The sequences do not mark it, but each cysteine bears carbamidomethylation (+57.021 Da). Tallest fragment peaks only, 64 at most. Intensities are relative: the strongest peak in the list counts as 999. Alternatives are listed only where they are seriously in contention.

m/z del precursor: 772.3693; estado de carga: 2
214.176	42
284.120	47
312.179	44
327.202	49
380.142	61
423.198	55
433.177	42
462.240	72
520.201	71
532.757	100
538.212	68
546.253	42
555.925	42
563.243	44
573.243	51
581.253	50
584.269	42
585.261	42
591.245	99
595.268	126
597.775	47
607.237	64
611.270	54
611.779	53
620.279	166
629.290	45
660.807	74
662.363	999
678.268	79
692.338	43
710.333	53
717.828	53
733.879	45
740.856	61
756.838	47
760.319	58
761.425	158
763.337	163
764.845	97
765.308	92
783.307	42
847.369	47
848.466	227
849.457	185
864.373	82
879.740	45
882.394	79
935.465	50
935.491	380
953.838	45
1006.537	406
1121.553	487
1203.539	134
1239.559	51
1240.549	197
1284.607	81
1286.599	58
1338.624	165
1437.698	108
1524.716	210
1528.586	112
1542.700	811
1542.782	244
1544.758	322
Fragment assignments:
662.36  y5+
761.43  y6+
848.47  y7+
935.49  y8+
1006.54  y9+
1121.55  y10+
1284.61  y11+
538.21  b5+
783.31  b8+
882.39  b9+
520.20  b5-H2O+
591.25  b6-H2O+
678.27  b7-H2O+
765.31  b8-H2O+
864.37  b9-H2O+
380.14  int(TYD)
Putative peptide: GTTYDASSVPLYNR, probability 0.99
Modifications: none
Error: -4.8 ppm
Share of listed intensity explained: 42%
Neutral mass: 1542.724 Da
Termini: one end was not made by the enzyme

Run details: The study covers Saccharomyces cerevisiae and Escherichia coli str. K-12 substr. W3110. The sample: extract: newly synthesised protein eluate (amino acid-blocked streptavidin beads). Proteins were cut into peptides with trypsin. The instrument in this experiment was Bruker Daltonics timsTOF series.